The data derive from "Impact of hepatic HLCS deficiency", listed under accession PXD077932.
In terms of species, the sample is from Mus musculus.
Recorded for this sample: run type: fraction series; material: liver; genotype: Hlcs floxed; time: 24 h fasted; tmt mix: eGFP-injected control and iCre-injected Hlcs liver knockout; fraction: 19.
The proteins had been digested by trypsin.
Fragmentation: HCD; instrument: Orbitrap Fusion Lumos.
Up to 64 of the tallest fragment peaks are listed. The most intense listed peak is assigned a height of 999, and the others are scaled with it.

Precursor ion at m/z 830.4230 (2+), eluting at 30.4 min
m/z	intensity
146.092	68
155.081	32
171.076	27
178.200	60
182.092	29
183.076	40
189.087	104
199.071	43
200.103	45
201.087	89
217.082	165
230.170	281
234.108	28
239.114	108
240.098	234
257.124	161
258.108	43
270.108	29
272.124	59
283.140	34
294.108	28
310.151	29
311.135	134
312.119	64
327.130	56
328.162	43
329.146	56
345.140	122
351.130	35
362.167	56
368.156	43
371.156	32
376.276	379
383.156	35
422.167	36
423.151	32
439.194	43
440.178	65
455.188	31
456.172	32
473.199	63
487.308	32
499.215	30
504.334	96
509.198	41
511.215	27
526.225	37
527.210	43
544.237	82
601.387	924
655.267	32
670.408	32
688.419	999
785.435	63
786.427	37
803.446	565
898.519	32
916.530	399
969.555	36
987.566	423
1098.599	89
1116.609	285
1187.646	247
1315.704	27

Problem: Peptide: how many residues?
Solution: Length: 13 residues.

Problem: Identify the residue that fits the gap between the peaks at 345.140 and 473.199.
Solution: A residue mass of 128.059, that of glutamine (Q), matches the observed gap of 128.059.

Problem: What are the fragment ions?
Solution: y1 +K[+229.1629] 376.276, y2 +Q 504.334, y3 +P 601.387, y4 +S 688.419, y5 +D 803.446, y6 +L 916.530, y7 +A 987.566, y8 +E 1116.609, y9 +A 1187.646, y10 +Q 1315.704, b2 +SE 217.082, b3 +Q 345.140, b4 +Q 473.199, b5 +A 544.237, y2-NH3 487.308, y4-H2O 670.408, y5-H2O 785.435, y5-NH3 786.427, y6-H2O 898.519, y7-H2O 969.555, y8-H2O 1098.599, b2-H2O 199.071, b3-H2O 327.130, b4-H2O 455.188, b4-NH3 456.172, b5-H2O 526.225, b5-NH3 527.210, b6-H2O 655.267, a2 189.087, int AE-H2O 183.076, int QA 200.103, int AE 201.087, int EQ-H2O 240.098, int QQ 257.124, int EQ 258.108, int AEA 272.124, int QAE-H2O 311.135, int QQA 328.162, int QAE 329.146, cleaved tag 230.170

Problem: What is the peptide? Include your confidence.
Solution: SEQQAEALDSPQK[+229.1629] (very strong)

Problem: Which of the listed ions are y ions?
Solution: y1, y2, y3, y4, y5, y6, y7, y8, y9 and y10.

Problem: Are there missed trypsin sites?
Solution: The peptide contains none.

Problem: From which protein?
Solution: Leucine-rich repeat flightless-interacting protein 1 (Lrrfip1, Q3UZ39), residues 538 to 550.

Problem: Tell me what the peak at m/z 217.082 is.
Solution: At m/z 217.082: b2, corresponding to the first 2 residues (SE), charge 1+.